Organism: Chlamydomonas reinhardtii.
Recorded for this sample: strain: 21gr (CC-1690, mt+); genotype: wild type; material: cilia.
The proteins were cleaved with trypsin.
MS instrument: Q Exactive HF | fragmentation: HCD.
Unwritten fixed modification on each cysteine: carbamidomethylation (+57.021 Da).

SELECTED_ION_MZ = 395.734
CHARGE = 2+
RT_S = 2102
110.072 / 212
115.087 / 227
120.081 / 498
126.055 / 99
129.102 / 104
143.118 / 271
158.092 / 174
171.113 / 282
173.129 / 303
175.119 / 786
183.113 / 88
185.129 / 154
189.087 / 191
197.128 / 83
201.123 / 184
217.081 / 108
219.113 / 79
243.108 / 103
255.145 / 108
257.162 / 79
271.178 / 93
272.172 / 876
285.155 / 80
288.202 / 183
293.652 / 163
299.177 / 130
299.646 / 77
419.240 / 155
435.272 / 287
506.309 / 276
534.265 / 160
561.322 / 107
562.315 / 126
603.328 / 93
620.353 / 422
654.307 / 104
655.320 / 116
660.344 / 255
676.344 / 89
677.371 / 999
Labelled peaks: y6 at 677.371; y1 at 175.119; Imm-F at 120.081; y5 at 620.353; y3 at 435.272; b2 at 171.113; y4 at 506.309; a2 at 143.118; y6-NH3 at 660.344; y2 at 288.202; y1-NH3 at 158.092; int(GNA) at 243.108; y2-NH3 at 271.178; y5-NH3 at 603.328; b3 at 285.155; int(AF) at 219.113; a3 at 257.162
Putative peptide: LGNAFLR (prob. 99%)
Modified residues: none | Formula: C36H59N11O9 | Share of listed intensity explained: 56% | Cleavages seen: 6 of 6 | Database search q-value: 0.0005 | From protein: PAS domain-containing protein (CHLRE_10g429750v5, A0A2K3D9S2) | Species: Chlamydomonas reinhardtii | Precursor neutral mass: 789.453 Da | Residues whose order the peaks leave open: none